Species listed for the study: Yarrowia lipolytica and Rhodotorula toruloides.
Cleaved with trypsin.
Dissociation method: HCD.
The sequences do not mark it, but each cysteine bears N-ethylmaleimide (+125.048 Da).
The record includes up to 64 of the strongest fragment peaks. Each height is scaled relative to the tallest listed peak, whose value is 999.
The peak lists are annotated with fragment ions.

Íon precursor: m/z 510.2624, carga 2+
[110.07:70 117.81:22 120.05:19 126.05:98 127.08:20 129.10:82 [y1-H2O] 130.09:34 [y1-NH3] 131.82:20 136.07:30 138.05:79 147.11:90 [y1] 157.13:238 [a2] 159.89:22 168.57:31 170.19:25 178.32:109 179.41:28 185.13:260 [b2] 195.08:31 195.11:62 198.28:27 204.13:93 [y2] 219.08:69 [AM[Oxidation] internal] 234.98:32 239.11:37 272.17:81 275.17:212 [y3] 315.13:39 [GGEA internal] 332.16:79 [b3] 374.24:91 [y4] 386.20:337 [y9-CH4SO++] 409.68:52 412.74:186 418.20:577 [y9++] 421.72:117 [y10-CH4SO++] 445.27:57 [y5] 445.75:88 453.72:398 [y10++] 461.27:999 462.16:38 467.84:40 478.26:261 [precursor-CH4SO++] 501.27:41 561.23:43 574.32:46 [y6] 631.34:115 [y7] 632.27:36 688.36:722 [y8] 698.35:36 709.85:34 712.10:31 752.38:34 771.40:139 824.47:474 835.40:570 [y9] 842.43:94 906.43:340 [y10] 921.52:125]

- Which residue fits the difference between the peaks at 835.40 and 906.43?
  The difference is 71.03, which corresponds to alanine (A), residue mass 71.04.

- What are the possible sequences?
  1) IAM[Oxidation]GGEAVAGK, probability 0.99